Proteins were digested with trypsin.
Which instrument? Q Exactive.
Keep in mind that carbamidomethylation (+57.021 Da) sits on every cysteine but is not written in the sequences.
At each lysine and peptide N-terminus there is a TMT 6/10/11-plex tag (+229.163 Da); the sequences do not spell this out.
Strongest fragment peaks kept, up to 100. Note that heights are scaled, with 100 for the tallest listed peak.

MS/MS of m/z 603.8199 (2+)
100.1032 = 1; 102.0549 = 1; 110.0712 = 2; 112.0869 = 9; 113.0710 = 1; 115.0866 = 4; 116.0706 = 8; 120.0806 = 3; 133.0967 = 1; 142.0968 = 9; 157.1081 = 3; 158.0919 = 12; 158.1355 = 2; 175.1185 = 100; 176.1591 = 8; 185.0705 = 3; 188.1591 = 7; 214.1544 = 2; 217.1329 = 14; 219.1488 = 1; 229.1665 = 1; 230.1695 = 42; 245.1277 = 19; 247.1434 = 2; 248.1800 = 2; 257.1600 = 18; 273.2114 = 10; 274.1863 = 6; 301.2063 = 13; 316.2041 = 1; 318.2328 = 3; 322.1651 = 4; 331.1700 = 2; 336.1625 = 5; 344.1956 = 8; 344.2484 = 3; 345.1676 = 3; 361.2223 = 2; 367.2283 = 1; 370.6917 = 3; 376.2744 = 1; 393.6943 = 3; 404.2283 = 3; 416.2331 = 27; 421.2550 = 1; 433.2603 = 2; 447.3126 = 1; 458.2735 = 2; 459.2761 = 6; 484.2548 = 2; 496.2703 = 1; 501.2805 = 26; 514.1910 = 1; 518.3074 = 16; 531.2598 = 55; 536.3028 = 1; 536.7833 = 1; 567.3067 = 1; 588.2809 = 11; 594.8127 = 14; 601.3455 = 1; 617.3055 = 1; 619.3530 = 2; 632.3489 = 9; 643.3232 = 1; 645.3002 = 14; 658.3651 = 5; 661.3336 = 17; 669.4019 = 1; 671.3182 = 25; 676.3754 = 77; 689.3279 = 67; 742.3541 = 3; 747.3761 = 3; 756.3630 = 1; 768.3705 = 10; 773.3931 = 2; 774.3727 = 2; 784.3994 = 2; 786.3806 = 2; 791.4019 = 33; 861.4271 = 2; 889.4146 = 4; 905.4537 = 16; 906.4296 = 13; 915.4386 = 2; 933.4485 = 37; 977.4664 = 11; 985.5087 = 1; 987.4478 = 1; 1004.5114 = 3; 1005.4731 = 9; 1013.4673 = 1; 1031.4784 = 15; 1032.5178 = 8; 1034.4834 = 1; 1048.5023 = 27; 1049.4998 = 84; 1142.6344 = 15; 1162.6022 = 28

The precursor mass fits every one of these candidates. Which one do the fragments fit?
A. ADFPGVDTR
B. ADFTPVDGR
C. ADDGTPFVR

Which one? C, ADDGTPFVR.

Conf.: 0.99
Fragment assignments: 175.1185 = y1; 274.1863 = y2; 421.2550 = y3; 518.3074 = y4; 619.3530 = y5; 676.3754 = y6; 791.4019 = y7; 906.4296 = y8; 301.2063 = b1; 416.2331 = b2; 531.2598 = b3; 588.2809 = b4; 689.3279 = b5; 786.3806 = b6; 933.4485 = b7; 1032.5178 = b8; 157.1081 = y1-18; 158.0919 = y1-17; 257.1600 = y2-17; 404.2283 = y3-17; 501.2805 = y4-17; 601.3455 = y5-18; 658.3651 = y6-18; 773.3931 = y7-18; 774.3727 = y7-17; 671.3182 = b5-18; 768.3705 = b6-18; 915.4386 = b7-18; 273.2114 = a1; 661.3336 = a5; 905.4537 = a7; 594.8127 = parent-18(2+); 217.1329 = PF-28 internal; 219.1488 = FV-28 internal; 245.1277 = PF internal; 247.1434 = FV internal; 344.1956 = PFV internal; 112.0869 = imm R-17; 120.0806 = imm F; 230.1695 = whole tag